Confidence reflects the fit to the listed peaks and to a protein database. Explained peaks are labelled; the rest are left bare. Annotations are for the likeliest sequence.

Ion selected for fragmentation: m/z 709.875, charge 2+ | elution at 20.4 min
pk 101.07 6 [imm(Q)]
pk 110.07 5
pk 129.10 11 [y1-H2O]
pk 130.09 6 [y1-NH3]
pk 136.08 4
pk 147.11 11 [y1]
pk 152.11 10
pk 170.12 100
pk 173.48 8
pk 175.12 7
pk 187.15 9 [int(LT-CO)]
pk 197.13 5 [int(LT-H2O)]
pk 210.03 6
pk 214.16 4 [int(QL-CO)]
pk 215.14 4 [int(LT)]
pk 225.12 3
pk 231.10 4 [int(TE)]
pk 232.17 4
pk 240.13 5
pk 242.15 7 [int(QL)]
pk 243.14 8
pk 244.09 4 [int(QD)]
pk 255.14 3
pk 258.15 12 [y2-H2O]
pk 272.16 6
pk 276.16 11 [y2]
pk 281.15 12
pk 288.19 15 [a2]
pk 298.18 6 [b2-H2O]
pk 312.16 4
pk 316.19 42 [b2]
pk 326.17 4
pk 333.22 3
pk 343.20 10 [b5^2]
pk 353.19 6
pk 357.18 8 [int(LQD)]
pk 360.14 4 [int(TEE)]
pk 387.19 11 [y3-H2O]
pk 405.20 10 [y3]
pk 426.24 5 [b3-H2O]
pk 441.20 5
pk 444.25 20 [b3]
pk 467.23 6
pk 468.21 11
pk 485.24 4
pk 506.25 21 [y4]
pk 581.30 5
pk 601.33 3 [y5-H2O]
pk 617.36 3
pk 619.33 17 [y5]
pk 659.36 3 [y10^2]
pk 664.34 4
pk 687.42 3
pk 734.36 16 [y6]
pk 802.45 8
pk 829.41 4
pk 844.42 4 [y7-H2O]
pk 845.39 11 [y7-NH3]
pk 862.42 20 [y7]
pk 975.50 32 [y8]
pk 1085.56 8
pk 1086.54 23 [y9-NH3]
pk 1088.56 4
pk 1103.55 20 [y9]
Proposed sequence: TK[hydroxyisobutyryl]QLQDLTEEK
P(correct): 0.90
Runners-up: none in contention
Modifications: hydroxyisobutyrylation on K2 | Explained intensity: 60% | Cleavages seen: 10 of 10 | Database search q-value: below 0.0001

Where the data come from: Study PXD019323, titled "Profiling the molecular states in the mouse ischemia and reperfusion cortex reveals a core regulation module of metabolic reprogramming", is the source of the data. The origin of the sample is Mus musculus. The protease here was trypsin. Spectra were acquired by HCD fragmentation; the instrument was Q Exactive Plus.